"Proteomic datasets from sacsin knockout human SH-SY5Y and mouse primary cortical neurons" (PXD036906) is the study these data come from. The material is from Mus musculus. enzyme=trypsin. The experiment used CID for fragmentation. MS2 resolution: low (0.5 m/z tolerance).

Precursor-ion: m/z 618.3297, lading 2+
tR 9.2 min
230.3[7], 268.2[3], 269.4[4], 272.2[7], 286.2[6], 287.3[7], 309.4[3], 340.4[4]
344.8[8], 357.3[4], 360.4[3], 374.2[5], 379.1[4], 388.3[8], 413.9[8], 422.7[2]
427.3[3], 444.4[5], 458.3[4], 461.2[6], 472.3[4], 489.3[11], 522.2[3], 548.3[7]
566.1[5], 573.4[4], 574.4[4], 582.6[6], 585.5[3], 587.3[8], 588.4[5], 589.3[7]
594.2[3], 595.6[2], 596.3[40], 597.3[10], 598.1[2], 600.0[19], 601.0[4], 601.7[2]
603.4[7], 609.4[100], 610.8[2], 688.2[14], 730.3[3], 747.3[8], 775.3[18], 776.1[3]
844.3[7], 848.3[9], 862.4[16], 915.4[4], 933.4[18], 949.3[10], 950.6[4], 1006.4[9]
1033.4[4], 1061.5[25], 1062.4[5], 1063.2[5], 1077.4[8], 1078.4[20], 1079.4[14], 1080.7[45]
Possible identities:
1. [TMT6plex]-GTTQASSAQR	99%
PTMs: a TMT 6/10/11-plex tag on the N-terminus
Monoisotopic mass: 1234.6469 Da
Error: -1.6 ppm
Backbone bonds with an ion: 8 of 9
Observed mass: 1234.645 Da
Order not shown by the fragments: Q4-A5
Explained peaks:
b1+: 287.3
b2+: 388.3
b3+: 489.3
y5+: 548.3
a4+: 589.3
b4-NH3+: 600.0
b4-NH3+ isotope: 601.0
prec-H2O++: 609.4
b5+: 688.2
y7-NH3+: 730.3
y7+: 747.3
b6+: 775.3
b7-H2O+: 844.3
y8+: 848.3
b7+: 862.4
b8-H2O+: 915.4
b8+: 933.4
y9+: 949.3
b9+: 1061.5
b9+ isotope: 1062.4